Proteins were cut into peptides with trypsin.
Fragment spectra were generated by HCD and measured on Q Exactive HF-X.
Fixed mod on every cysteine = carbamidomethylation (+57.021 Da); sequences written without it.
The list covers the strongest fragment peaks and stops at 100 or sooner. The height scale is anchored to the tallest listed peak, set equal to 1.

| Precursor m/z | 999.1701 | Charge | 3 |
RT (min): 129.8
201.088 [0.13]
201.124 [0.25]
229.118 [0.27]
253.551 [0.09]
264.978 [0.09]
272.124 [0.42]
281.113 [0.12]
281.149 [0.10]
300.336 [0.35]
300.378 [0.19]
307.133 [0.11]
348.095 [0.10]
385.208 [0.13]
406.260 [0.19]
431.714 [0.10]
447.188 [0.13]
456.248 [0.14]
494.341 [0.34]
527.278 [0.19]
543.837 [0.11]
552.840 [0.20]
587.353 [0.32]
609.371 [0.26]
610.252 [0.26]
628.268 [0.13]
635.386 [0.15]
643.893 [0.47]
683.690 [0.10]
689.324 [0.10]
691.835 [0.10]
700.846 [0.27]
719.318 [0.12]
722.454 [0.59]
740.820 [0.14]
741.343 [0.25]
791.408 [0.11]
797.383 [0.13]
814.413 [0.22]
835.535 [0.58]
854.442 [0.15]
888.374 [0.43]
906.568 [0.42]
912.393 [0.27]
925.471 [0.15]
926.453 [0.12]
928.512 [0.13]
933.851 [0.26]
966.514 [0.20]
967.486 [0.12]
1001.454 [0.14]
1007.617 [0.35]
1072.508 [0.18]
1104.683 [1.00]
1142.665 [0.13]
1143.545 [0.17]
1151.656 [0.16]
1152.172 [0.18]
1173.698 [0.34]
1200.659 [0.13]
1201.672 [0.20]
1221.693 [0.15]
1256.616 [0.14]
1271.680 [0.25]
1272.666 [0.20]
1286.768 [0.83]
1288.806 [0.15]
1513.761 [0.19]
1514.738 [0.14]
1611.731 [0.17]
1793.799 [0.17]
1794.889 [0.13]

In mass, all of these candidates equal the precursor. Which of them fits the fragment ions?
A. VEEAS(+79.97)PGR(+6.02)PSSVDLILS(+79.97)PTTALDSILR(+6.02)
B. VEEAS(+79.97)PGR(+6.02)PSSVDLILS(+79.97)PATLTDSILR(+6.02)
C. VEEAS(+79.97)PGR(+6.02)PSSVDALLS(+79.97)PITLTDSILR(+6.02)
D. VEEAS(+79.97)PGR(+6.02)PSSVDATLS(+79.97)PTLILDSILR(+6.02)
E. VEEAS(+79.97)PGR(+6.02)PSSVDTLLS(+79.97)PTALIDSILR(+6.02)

It is E, VEEAS(+79.97)PGR(+6.02)PSSVDTLLS(+79.97)PTALIDSILR(+6.02).

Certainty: secure
Peak identities:
* 494.341 = y4
* 609.371 = y5
* 722.454 = y6
* 835.535 = y7
* 906.568 = y8
* 1007.617 = y9
* 1104.683 = y10
* 552.840 = y10(2+)
* 1271.680 = y11
* 1200.659 = y22(2+)
* 229.118 = b2
* 912.393 = b8
* 1611.731 = b15
* 543.837 = y10-H2O(2+)
* 1173.698 = y11-H3PO4
* 587.353 = y11-H3PO4(2+)
* 1286.768 = y12-H3PO4
* 643.893 = y12-H3PO4(2+)
* 1151.656 = y22-H3PO4(2+)
* 814.413 = b8-H3PO4
* 700.846 = b14-H3PO4(2+)
* 740.820 = b14-H2O(2+)
* 1513.761 = b15-H3PO4
* 201.124 = a2
* 966.514 = precursor-H3PO4(3+)
* 201.088 = int EA
* 272.124 = int PSS